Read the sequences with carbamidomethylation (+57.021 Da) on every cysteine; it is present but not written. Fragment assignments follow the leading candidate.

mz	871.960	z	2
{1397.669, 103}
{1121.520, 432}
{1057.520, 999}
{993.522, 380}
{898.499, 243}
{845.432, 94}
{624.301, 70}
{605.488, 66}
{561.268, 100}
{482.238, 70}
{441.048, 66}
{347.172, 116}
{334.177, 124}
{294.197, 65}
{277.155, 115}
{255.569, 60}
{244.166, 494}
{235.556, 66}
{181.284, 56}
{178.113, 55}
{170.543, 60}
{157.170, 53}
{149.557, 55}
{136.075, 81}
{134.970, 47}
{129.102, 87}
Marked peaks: [(244.166, "y2 +PK"), (277.155, "b2 +LY"), (334.177, "b3 +G"), (845.432, "b7"), (129.102, "y1-H2O"), (136.075, "Y immonium")]
Sequence: LYGVQFHPEVDLTPK
Confidence in the match: 0.90
Mods: none
Elemental formula: C82H123N19O23
Theoretical neutral mass: 1741.9039 Da
Intensity explained: 24%
Bond coverage: 4 of 14
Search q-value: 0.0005
Measured neutral mass: 1741.905 Da

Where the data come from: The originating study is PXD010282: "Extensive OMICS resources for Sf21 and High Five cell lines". Species in the dataset: Spodoptera frugiperda and Trichoplusia ni. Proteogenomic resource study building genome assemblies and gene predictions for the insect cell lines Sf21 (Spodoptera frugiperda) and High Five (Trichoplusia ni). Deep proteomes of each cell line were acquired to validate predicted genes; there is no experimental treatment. Conditions of this sample: strain: High Five; material: cells; extract: tryptic peptides, high pH reversed-phase prefractionated; method: MaxQuant Andromeda peak list, HCD FTMS. Protease used: trypsin. Note that fragments of known charge are reported as if singly charged.